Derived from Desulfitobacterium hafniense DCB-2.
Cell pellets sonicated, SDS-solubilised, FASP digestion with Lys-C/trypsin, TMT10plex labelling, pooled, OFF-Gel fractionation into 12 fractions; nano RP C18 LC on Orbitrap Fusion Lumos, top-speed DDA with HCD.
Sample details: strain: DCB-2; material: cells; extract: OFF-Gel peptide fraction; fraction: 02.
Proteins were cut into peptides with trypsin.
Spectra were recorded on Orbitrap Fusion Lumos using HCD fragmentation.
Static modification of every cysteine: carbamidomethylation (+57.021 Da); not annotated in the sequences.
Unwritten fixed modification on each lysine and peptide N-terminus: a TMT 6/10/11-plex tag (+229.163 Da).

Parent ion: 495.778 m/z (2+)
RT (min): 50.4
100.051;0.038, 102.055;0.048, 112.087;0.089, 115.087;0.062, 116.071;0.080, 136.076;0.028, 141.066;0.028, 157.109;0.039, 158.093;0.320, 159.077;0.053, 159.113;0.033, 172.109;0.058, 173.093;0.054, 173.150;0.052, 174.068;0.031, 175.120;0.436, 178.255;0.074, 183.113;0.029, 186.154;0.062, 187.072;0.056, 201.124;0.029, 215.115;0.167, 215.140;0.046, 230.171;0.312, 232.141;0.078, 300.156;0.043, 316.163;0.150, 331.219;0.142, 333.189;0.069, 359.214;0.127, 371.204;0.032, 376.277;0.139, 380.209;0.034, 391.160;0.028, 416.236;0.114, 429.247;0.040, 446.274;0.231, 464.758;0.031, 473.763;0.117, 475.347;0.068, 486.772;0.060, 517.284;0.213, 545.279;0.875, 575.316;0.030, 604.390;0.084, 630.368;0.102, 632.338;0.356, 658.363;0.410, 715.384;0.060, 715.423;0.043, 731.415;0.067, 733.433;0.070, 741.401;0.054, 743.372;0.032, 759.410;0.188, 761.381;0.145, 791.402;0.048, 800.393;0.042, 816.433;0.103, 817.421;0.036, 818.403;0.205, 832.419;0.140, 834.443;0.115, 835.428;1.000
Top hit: EGELTGR
Match confidence: 0.99
Elemental formula: C38[13C]4H72N11[15N]O15; Theoretical neutral mass: 989.5345 Da; Bond coverage: 6 of 6; Source protein: Fumarate reductase/succinate dehydrogenase flavoprotein domain protein (Dhaf_2984, B8FYT4); Taxon: Desulfitobacterium hafniense; Measured neutral mass: 989.541 Da; Order not shown by the fragments: none
Peak identities:
100.051;0.038 (?), 102.055;0.048 (Imm-E), 112.087;0.089 (Imm-R-NH3), 115.087;0.062 (?), 116.071;0.080 (?), 136.076;0.028 (?), 141.066;0.028 (int. TG-H2O), 157.109;0.039 (y1-H2O+), 158.093;0.320 (y1-NH3+), 159.077;0.053 (int. TG), 159.113;0.033 (?), 172.109;0.058 (?), 173.093;0.054 (?), 173.150;0.052 (?), 174.068;0.031 (?), 175.120;0.436 (y1+), 178.255;0.074 (?), 183.113;0.029 (?), 186.154;0.062 (?), 187.072;0.056 (int. GE), 201.124;0.029 (?), 215.115;0.167 (y2-NH3+), 215.140;0.046 (int. LT), 230.171;0.312 (intact tag), 232.141;0.078 (y2+), 300.156;0.043 (int. GEL), 316.163;0.150 (y3-NH3+), 331.219;0.142 (a1+), 333.189;0.069 (y3+), 359.214;0.127 (b1+), 371.204;0.032 (?), 376.277;0.139 (?), 380.209;0.034 (?), 391.160;0.028 (?), 416.236;0.114 (b2+), 429.247;0.040 (y4-NH3+), 446.274;0.231 (y4+), 464.758;0.031 (?), 473.763;0.117 (?), 475.347;0.068 (?), 486.772;0.060 (parent-H2O++), 517.284;0.213 (a3+), 545.279;0.875 (b3+), 575.316;0.030 (y5+), 604.390;0.084 (?), 630.368;0.102 (a4+), 632.338;0.356 (y6+), 658.363;0.410 (b4+), 715.384;0.060 (?), 715.423;0.043 (?), 731.415;0.067 (a5+), 733.433;0.070 (?), 741.401;0.054 (b5-H2O+), 743.372;0.032 (?), 759.410;0.188 (b5+), 761.381;0.145 (?), 791.402;0.048 (?), 800.393;0.042 (?), 816.433;0.103 (b6+), 817.421;0.036 (?), 818.403;0.205 (?), 832.419;0.140 (?), 834.443;0.115 (?), 835.428;1.000 (?)